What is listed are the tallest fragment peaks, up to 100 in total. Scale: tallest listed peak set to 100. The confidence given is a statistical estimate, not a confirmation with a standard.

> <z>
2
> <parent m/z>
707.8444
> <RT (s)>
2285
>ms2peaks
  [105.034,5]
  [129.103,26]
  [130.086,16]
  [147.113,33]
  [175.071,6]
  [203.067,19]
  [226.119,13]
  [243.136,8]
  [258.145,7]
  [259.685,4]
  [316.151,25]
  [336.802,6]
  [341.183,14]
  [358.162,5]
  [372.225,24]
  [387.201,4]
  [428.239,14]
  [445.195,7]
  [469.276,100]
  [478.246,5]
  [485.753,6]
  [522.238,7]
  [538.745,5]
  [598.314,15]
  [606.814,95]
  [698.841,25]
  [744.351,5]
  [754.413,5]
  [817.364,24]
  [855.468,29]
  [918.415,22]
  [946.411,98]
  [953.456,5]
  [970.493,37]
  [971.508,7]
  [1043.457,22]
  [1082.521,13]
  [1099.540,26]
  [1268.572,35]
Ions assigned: y1-H2O (129.10), y1-NH3 (130.09), y1 (147.11), a2 (175.07), b2 (203.07), PQ internal (226.12), LE internal (243.14), y2-NH3 (258.15), b3 (316.15), DLE internal (358.16), y3 (372.23), TRE internal (387.20), y7 2+ (428.24), b4 (445.20), y4 (469.28), y8 2+ (485.75), b9 2+ (522.24), y5 (598.31), y10 2+ (606.81), precursor-H2O 2+ (698.84), y6 (754.41), b7 (817.36), y7 (855.47), a8 (918.42), b8 (946.41), y8-NH3 (953.46), y8 (970.49), b9 (1043.46), y9-NH3 (1082.52), y9 (1099.54), b11 (1268.57)
Likeliest peptide: SDLEDTREPPQK
Confidence: 99%
Formula: C58H95N17O24
Monoisotopic mass: 1413.6736 Da
Error: +0.5 ppm
Bond coverage: 9 of 11
Observed mass: 1413.674 Da
Order not shown by the fragments: S1-D2, P10-Q11

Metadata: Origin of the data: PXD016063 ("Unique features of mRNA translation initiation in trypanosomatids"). Species listed for the study: Leishmania tarentolae and Trypanosoma cruzi strain CL Brener. Digestion: trypsin. Data were collected on Q Exactive.